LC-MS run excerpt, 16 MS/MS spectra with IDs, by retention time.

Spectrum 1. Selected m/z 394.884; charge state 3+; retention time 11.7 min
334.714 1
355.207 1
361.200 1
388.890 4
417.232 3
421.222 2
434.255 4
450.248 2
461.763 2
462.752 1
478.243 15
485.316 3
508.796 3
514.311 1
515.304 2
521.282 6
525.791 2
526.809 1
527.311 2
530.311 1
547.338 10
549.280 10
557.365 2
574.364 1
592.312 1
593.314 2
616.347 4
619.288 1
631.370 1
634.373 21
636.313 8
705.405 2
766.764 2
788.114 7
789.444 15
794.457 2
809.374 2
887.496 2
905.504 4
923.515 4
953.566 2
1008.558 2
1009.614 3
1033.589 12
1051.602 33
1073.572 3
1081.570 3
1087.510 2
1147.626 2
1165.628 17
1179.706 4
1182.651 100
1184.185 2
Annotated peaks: 434.26 [y(3)] | 547.34 [y(4)] | 634.37 [y(5)] | 705.41 [y(6)] | 361.20 [y(9)^3] | 421.22 [b(3)] | 478.24 [b(4)] | 549.28 [b(5)] | 636.31 [b(6)] | 905.50 [b(8)] | 1033.59 [b(9)] | 417.23 [y(3)-NH3] | 530.31 [y(4)-NH3] | 619.29 [b(6)-NH3] | 887.50 [b(8)-H2O] | 508.80 [b(9)-NH3^2] | 450.25 [a(4)] | 521.28 [a(5)] | 388.89 [precursor-H2O^3] | 1182.65 [precursor] | 485.32 [int(SLRK)]
Call: TRYGASLRKM
Match probability: 0.99
Competing matches: n/a
Share of listed intensity explained: 63%
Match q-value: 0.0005

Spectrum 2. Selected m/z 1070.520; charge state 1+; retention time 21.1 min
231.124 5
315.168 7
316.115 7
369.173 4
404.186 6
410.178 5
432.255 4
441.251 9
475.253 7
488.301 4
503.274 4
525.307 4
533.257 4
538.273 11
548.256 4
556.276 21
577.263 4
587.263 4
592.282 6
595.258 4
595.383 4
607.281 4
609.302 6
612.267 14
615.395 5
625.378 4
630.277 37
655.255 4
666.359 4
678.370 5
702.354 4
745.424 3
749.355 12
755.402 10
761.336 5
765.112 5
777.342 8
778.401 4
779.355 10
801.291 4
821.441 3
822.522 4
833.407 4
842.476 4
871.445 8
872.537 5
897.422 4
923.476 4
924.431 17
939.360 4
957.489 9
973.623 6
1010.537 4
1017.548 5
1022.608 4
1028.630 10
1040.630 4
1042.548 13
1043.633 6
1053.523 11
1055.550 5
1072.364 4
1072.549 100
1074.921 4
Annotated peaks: 441.25 [y(3)] | 556.28 [y(4)] | 755.40 [y(6)] | 316.12 [b(3)] | 630.28 [b(6)] | 777.34 [b(7)] | 924.43 [b(8)] | 538.27 [y(4)-H2O] | 666.36 [y(5)-H2O] | 612.27 [b(6)-H2O] | 749.36 [a(7)] | 315.17 [int(DAK)] | 410.18 [int(DFF)]
Call: AEDAKDFFK
Match probability: 0.99
Competing matches: n/a
Share of listed intensity explained: 31%
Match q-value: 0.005

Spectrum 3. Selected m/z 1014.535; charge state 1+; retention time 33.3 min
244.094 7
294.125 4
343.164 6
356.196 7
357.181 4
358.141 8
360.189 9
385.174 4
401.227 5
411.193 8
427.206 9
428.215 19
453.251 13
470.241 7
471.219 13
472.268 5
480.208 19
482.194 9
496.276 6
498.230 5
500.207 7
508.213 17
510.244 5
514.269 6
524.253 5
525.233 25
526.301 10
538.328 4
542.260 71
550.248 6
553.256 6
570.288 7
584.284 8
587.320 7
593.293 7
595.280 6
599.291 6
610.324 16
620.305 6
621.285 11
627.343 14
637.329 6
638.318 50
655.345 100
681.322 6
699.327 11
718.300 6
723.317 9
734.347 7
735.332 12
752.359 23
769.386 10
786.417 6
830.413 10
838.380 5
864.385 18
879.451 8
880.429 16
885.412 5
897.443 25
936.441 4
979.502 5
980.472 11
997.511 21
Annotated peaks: 360.19 [y(3)] | 587.32 [y(5)] | 830.41 [y(7)] | 428.22 [b(4)] | 542.26 [b(5)] | 655.35 [b(6)] | 769.39 [b(7)] | 897.44 [b(8)] | 570.29 [y(5)-NH3] | 699.33 [y(6)-NH3] | 411.19 [b(4)-NH3] | 524.25 [b(5)-H2O] | 525.23 [b(5)-NH3] | 637.33 [b(6)-H2O] | 638.32 [b(6)-NH3] | 752.36 [b(7)-NH3] | 880.43 [b(8)-NH3] | 514.27 [a(5)] | 627.34 [a(6)] | 997.51 [precursor-NH3] | 244.09 [int(NE)] | 356.20 [int(INQ)] | 357.18 [int(LNE)] | 358.14 [int(NEN)] | 470.24 [int(NINQ)] | 471.22 [int(LNEN)]
Call: ALNENINQV
Match probability: 0.99
Competing matches: n/a
Share of listed intensity explained: 62%
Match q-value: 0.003

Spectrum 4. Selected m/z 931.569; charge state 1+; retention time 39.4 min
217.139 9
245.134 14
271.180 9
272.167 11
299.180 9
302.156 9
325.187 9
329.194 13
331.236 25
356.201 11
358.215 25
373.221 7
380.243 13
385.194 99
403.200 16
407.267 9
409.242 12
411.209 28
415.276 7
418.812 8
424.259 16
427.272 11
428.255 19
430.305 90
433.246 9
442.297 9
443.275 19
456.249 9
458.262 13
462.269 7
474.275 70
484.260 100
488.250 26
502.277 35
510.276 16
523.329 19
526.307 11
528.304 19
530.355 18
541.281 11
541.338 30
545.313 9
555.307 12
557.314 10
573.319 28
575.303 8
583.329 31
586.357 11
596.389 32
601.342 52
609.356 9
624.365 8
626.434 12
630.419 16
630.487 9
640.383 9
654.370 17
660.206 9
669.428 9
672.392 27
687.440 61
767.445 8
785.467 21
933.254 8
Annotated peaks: 430.31 [y(4)] | 630.42 [y(6)] | 687.44 [y(7)] | 245.13 [b(2)] | 302.16 [b(3)] | 403.20 [b(4)] | 502.28 [b(5)] | 672.39 [b(7)] | 785.47 [b(8)] | 669.43 [y(7)-H2O] | 385.19 [b(4)-H2O] | 484.26 [b(5)-H2O] | 654.37 [b(7)-H2O] | 767.45 [b(8)-H2O] | 217.14 [a(2)] | 474.28 [a(5)]
Call: IMGTVLGIK
Match probability: 0.99
Competing matches: n/a
Share of listed intensity explained: 46%
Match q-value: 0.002

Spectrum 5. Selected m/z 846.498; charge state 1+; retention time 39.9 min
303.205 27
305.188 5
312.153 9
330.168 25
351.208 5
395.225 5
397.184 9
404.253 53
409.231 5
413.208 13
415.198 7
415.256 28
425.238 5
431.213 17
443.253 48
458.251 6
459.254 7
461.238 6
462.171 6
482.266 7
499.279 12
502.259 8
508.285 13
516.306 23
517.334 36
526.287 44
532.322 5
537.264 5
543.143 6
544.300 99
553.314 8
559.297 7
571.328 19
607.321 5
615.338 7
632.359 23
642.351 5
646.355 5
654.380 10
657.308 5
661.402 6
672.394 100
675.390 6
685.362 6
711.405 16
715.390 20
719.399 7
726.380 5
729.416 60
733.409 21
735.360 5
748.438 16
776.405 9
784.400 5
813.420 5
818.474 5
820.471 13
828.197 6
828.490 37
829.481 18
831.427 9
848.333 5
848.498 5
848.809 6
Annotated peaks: 303.21 [y(3)] | 404.25 [y(4)] | 517.33 [y(5)] | 632.36 [y(6)] | 733.41 [y(7)] | 330.17 [b(3)] | 443.25 [b(4)] | 544.30 [b(5)] | 672.39 [b(6)] | 729.42 [b(7)] | 615.34 [y(6)-NH3] | 715.39 [y(7)-H2O] | 425.24 [b(4)-H2O] | 526.29 [b(5)-H2O] | 654.38 [b(6)-H2O] | 711.41 [b(7)-H2O] | 415.26 [a(4)] | 516.31 [a(5)] | 828.49 [precursor-H2O] | 829.48 [precursor-NH3] | 431.21 [int(TDIT)]
Call: LTDITKGV
Match probability: 0.99
Competing matches: n/a
Share of listed intensity explained: 70%
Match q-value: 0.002

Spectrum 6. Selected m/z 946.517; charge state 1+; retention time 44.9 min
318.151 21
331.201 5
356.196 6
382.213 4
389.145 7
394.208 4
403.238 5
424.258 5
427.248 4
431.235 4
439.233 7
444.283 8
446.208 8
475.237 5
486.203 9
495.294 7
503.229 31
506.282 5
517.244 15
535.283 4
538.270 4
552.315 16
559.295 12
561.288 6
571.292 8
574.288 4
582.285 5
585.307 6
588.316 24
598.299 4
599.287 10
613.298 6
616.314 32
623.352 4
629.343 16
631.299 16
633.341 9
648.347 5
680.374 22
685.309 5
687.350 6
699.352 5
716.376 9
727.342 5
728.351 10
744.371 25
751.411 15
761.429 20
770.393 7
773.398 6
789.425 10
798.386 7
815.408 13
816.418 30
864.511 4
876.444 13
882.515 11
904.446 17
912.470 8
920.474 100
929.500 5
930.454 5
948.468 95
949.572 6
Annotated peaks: 331.20 [y(3)] | 444.28 [y(4)] | 648.35 [y(6)] | 761.43 [y(7)] | 356.20 [b(4)] | 503.23 [b(5)] | 616.31 [b(6)] | 744.37 [b(7)] | 815.41 [b(8)] | 427.25 [y(4)-NH3] | 574.29 [y(5)-NH3] | 439.23 [b(5)-CH4SO] | 486.20 [b(5)-NH3] | 552.32 [b(6)-CH4SO] | 598.30 [b(6)-H2O] | 599.29 [b(6)-NH3] | 680.37 [b(7)-CH4SO] | 727.34 [b(7)-NH3] | 751.41 [b(8)-CH4SO] | 798.39 [b(8)-NH3] | 475.24 [a(5)] | 588.32 [a(6)] | 716.38 [a(7)] | 882.52 [precursor-CH4SO] | 318.15 [int(IGM[+15.9949])] | 431.24 [int(IGM[+15.9949]I)] | 446.21 [int(QIGM[+15.9949])]
Call: GQIGM[+15.9949]IQAL
Match probability: 0.99
Competing matches: n/a
Share of listed intensity explained: 41%
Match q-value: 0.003

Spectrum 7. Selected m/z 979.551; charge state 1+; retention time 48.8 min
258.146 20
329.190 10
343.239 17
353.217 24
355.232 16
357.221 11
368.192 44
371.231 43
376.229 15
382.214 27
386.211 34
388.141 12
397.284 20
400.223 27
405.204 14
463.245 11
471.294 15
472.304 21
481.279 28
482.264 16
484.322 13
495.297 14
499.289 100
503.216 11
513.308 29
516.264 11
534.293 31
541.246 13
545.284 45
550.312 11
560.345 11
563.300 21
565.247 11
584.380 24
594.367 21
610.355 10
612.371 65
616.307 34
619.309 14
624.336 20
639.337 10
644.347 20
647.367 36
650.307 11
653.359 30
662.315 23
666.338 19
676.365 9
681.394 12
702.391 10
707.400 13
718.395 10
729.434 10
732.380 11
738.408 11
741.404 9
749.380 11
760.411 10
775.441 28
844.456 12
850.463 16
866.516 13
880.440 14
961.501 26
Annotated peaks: 368.19 [y(3)] | 481.28 [y(4)] | 738.41 [y(7)] | 329.19 [b(3)] | 400.22 [b(4)] | 499.29 [b(5)] | 612.37 [b(6)] | 775.44 [b(7)] | 463.25 [y(4)-H2O] | 382.21 [b(4)-H2O] | 482.26 [b(5)-NH3] | 594.37 [b(6)-H2O] | 844.46 [b(8)-H2O] | 471.29 [a(5)] | 584.38 [a(6)] | 961.50 [precursor-H2O] | 258.15 [int(SAV)] | 371.23 [int(SAVL)] | 376.23 [int(VLY)] | 386.21 [int(QSAV)]
Call: IQSAVLYSV
Match probability: 0.95
Competing matches: n/a
Share of listed intensity explained: 44%
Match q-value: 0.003

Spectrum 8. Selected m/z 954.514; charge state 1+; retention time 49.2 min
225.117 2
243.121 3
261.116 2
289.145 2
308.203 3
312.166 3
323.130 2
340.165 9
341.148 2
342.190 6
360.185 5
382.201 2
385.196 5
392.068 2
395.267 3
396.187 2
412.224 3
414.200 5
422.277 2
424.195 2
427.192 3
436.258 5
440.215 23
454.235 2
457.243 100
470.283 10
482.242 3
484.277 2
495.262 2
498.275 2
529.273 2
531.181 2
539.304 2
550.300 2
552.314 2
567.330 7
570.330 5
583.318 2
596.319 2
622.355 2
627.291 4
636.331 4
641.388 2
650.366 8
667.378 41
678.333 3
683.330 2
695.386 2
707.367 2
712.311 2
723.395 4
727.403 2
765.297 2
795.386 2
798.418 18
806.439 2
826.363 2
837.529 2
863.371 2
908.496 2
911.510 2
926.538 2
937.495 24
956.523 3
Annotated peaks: 360.19 [y(3)] | 457.24 [y(4)] | 570.33 [y(5)] | 667.38 [y(6)] | 798.42 [y(7)] | 385.20 [b(4)] | 498.28 [b(5)] | 723.40 [b(7)] | 440.22 [y(4)-NH3] | 650.37 [y(6)-NH3] | 470.28 [a(5)] | 695.39 [a(7)] | 937.50 [precursor-NH3] | 308.20 [int(PLP)] | 340.17 [int(PQN)] | 342.19 [int(MPL)] | 436.26 [int(PLPQ)] | 550.30 [int(PLPQN)]
Call: GVMPLPQNV
Match probability: 0.99
Competing matches: n/a
Share of listed intensity explained: 71%
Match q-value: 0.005

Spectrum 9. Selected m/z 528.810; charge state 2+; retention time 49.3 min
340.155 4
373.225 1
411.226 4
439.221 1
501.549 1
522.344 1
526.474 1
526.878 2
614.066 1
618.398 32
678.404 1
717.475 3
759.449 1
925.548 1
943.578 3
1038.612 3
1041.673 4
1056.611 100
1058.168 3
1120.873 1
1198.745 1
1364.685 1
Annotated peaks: 618.40 [y(5)] | 717.48 [y(6)] | 340.16 [b(3)] | 439.22 [b(4)] | 411.23 [a(4)] | 1056.61 [precursor] | 373.23 [int(PFK)]
Call: [-17.0265]-QLDVPFKVK
Match probability: 0.90
Competing matches: n/a
Share of listed intensity explained: 84%
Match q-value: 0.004

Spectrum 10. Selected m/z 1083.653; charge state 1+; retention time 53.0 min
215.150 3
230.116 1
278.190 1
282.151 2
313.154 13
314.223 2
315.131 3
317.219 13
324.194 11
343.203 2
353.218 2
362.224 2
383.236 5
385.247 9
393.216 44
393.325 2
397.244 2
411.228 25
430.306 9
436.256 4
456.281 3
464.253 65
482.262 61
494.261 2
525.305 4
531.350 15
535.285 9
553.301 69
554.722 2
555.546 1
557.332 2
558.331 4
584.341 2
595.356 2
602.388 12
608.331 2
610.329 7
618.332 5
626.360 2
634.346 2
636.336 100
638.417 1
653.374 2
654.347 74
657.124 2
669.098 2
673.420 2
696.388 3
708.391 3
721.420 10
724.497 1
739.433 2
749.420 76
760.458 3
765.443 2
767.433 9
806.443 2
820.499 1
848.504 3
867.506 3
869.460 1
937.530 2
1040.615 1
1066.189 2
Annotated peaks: 317.22 [y(3)] | 430.31 [y(4)] | 531.35 [y(5)] | 602.39 [y(6)] | 673.42 [y(7)] | 760.46 [y(8)] | 324.19 [b(3)] | 411.23 [b(4)] | 482.26 [b(5)] | 553.30 [b(6)] | 654.35 [b(7)] | 767.43 [b(8)] | 937.53 [b(10)] | 464.25 [b(5)-H2O] | 535.29 [b(6)-H2O] | 636.34 [b(7)-H2O] | 749.42 [b(8)-H2O] | 383.24 [a(4)] | 525.31 [a(6)] | 626.36 [a(7)] | 739.43 [a(8)] | 230.12 [int(SAA)] | 343.20 [int(LSAA)] | 385.25 [int(ATIV)]
Call: [-17.0265]-QVLSAATIVAK
Match probability: 0.99
Competing matches: n/a
Share of listed intensity explained: 79%
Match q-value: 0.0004

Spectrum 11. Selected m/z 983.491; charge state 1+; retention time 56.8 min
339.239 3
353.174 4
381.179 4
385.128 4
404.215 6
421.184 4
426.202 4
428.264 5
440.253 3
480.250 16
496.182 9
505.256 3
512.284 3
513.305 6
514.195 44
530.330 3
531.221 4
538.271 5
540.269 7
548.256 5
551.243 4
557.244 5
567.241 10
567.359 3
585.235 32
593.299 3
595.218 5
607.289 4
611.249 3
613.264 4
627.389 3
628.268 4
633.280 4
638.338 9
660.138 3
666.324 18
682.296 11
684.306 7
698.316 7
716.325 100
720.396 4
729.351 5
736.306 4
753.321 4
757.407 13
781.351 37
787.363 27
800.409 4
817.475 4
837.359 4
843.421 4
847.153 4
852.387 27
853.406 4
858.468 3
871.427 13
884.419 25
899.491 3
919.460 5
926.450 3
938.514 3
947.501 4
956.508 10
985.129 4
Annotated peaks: 716.33 [y(6)] | 787.36 [y(7)] | 884.42 [y(8)] | 480.25 [b(5)] | 666.32 [b(6)] | 781.35 [b(7)] | 852.39 [b(8)] | 698.32 [y(6)-H2O] | 638.34 [a(6)] | 381.18 [int(PAPD)] | 514.20 [int(PDWD)] | 585.24 [int(PDWDA)]
Call: VPAPDWDAL
Match probability: 0.99
Competing matches: n/a
Share of listed intensity explained: 58%
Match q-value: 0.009

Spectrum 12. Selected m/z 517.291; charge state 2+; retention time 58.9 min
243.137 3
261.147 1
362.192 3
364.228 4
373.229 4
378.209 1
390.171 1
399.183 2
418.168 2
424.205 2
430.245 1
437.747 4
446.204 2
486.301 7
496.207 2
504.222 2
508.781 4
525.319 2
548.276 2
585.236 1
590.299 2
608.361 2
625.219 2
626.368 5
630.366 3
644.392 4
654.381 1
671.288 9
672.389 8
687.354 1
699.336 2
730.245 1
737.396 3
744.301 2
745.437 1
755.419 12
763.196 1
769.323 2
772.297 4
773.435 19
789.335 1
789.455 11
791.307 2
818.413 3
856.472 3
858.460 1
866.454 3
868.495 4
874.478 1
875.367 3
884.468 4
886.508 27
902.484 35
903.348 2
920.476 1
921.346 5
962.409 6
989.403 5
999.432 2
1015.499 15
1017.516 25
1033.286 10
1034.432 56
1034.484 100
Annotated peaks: 261.15 [y(2)] | 362.19 [y(3)] | 548.28 [y(4)] | 789.46 [y(6)] | 886.51 [y(7)] | 373.23 [b(3)] | 486.30 [b(4)] | 672.39 [b(5)] | 773.44 [b(6)] | 902.48 [b(7)] | 243.14 [y(2)-H2O] | 868.50 [y(7)-H2O] | 654.38 [b(5)-H2O] | 755.42 [b(6)-H2O] | 378.21 [b(6)-H2O^2] | 884.47 [b(7)-H2O] | 644.39 [a(5)] | 745.44 [a(6)] | 874.48 [a(7)] | 508.78 [precursor-NH3^2] | 525.32 [int(PKLW)] | 626.37 [int(PKLWT)]
Call: FPKLWTEL
Match probability: 0.99
Competing matches: n/a
Share of listed intensity explained: 35%
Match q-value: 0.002

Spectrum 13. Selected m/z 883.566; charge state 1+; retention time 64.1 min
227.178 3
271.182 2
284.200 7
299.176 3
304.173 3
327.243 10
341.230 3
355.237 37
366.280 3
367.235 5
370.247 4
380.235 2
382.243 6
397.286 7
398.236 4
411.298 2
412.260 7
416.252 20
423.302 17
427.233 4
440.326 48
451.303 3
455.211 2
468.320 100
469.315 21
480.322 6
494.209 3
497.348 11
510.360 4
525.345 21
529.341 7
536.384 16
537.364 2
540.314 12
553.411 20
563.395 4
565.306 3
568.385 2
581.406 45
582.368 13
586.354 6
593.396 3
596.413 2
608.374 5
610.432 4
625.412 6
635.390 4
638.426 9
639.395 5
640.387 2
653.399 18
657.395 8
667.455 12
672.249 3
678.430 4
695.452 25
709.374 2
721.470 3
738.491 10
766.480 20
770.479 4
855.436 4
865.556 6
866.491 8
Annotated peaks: 416.25 [y(5)] | 529.34 [y(6)] | 586.35 [y(7)] | 657.40 [y(8)] | 770.48 [y(9)] | 227.18 [b(2)] | 355.24 [b(4)] | 468.32 [b(5)] | 581.41 [b(6)] | 638.43 [b(7)] | 695.45 [b(8)] | 766.48 [b(9)] | 563.40 [b(6)-H2O] | 327.24 [a(4)] | 440.33 [a(5)] | 553.41 [a(6)] | 610.43 [a(7)] | 667.46 [a(8)] | 738.49 [a(9)] | 865.56 [precursor-H2O] | 284.20 [int(GLI)] | 299.18 [int(IGGA)] | 469.32 [b(5) 13C]
Call: LLAGLIGGAV
Match probability: 0.98
Competing matches: n/a
Share of listed intensity explained: 65%
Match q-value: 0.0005

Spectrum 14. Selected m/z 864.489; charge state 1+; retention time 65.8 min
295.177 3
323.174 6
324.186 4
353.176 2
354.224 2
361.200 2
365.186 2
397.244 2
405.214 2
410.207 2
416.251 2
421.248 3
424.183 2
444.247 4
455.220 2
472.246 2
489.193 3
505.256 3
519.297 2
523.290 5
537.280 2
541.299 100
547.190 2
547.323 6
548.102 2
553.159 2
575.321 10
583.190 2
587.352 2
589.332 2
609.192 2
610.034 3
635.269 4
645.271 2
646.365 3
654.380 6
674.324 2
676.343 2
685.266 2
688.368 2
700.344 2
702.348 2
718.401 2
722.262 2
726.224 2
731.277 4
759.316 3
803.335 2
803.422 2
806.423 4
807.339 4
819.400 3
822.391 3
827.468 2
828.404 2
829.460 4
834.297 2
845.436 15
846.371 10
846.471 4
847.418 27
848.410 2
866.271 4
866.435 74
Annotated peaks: 444.25 [y(5)] | 541.30 [y(6)] | 654.38 [y(7)] | 324.19 [b(3)] | 421.25 [b(4)] | 575.32 [b(6)] | 646.37 [b(7)] | 523.29 [y(6)-H2O] | 547.32 [a(6)] | 846.47 [precursor-H2O] | 323.17 [int(PPGA)] | 410.21 [int(PPGAS)]
Call: [-17.0265]-QVLPPGASL
Match probability: 0.99
Competing matches: n/a
Share of listed intensity explained: 39%
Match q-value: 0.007

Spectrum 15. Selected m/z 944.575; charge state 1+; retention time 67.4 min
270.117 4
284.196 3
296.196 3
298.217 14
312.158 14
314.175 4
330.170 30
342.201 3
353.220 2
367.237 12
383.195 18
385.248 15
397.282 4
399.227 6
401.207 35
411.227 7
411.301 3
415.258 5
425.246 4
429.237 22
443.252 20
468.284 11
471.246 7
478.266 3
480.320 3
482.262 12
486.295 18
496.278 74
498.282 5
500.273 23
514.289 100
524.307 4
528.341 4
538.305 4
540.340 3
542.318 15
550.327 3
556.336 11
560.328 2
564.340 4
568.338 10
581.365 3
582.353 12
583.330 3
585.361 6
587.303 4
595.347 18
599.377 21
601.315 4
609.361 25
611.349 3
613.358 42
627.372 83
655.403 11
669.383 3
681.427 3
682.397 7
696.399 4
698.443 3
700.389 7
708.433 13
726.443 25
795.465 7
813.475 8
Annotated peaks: 560.33 [y(5)] | 298.22 [b(3)] | 385.25 [b(4)] | 514.29 [b(5)] | 627.37 [b(6)] | 726.44 [b(7)] | 813.48 [b(8)] | 542.32 [y(5)-H2O] | 367.24 [b(4)-H2O] | 496.28 [b(5)-H2O] | 609.36 [b(6)-H2O] | 708.43 [b(7)-H2O] | 795.47 [b(8)-H2O] | 486.30 [a(5)] | 599.38 [a(6)] | 698.44 [a(7)] | 312.16 [int(ISE-H2O)] | 330.17 [int(ISE)] | 342.20 [int(ELV)] | 429.24 [int(SELV)] | 443.25 [int(IISE)]
Call: AIISELVSI
Match probability: 0.99
Competing matches: n/a
Share of listed intensity explained: 61%
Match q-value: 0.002

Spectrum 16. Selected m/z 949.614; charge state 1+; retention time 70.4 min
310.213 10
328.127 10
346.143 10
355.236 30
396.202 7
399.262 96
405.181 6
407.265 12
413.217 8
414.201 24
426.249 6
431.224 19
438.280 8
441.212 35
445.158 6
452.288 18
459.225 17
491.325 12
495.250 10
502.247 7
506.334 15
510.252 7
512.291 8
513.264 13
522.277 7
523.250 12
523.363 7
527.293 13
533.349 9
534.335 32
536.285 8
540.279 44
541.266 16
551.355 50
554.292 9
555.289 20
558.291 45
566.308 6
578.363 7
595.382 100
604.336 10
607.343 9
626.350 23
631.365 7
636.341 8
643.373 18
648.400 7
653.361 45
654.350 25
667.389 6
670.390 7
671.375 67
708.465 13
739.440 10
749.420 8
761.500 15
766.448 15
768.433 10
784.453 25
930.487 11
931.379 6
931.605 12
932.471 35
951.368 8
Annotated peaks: 399.26 [y(4)] | 595.38 [y(6)] | 708.47 [y(7)] | 355.24 [b(3)] | 452.29 [b(4)] | 551.36 [b(5)] | 648.40 [b(6)] | 761.50 [b(7)] | 533.35 [b(5)-H2O] | 534.34 [b(5)-NH3] | 523.36 [a(5)] | 931.61 [precursor-H2O] | 310.21 [int(LPV)] | 407.27 [int(LPVP)]
Call: QLLPVPIAV
Match probability: 0.90
Competing matches: LQLPVPIAV, 0.05
The order of two neighbouring residues is in doubt.
Share of listed intensity explained: 35%
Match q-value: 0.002

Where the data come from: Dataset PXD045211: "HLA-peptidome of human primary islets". Sample: Homo sapiens. Sample details: material: pancreatic islets; clinical group: non-diabetic donor; treatment: none (untreated); extract: HLA class I-bound peptides (W6/32 immunoprecipitation). Peptides analyzed as is, no protease digest. Note that the instrument was timsTOF SCP.